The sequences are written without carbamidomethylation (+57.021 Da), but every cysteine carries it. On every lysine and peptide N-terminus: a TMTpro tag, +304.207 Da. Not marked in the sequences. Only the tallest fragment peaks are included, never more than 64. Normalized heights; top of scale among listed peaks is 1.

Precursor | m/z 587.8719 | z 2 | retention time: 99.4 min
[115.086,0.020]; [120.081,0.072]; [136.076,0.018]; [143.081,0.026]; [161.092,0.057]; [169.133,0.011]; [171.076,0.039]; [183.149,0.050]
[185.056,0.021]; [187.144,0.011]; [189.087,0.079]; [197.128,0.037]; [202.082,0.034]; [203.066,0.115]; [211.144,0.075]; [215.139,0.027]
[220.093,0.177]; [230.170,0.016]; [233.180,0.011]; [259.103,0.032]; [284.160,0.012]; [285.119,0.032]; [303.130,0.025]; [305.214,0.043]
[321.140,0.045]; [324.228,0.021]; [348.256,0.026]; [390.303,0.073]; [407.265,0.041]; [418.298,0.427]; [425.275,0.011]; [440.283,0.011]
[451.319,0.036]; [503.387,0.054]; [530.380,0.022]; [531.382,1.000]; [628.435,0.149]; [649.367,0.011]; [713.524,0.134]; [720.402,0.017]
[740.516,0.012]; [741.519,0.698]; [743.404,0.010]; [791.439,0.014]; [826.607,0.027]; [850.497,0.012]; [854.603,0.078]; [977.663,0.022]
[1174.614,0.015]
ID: LIPLITSN, 99%
Elemental formula: C48[13C]7H96N10[15N]2O15; Theoretical neutral mass: 1173.7294 Da; Mass error: -0.1 ppm; Share of listed intensity explained: 87%; Bonds covered: 6 of 7; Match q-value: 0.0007; Source protein: CLIP-associating protein 2 (Clasp2, Q99JD4); Residues: 219-226; Protein's organism: Rattus norvegicus; Measured neutral mass: 1173.729 Da
Annotation: 531.38 b2, 741.52 b4, 418.30 b1, 220.09 y2, 628.44 b3, 713.52 a4, 203.07 y2-NH3, 189.09 TS internal, 854.60 b5, 211.14 IP internal, 390.30 a1, 161.09 TS-CO internal, 503.39 a2, 183.15 IP-CO internal, 321.14 y3, 305.21 whole tag, 171.08 TS-H2O internal, 197.13 IT-H2O internal, 202.08 y2-H2O, 215.14 IT internal, 826.61 a5, 303.13 y3-H2O, 324.23 IPL internal, 187.14 IT-CO internal, 425.28 PLIT internal

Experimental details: The sample derives from Rattus norvegicus. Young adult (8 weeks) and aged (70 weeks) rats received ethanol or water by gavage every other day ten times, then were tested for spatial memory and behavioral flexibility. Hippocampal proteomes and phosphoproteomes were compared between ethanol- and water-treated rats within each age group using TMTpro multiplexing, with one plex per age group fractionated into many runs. The sample: material: hippocampus; time: aged (70 weeks old at start); tmt mix: ethanol gavage and water gavage rats; fraction: 21. Digest: trypsin. The mass spectrometer was Q Exactive HF.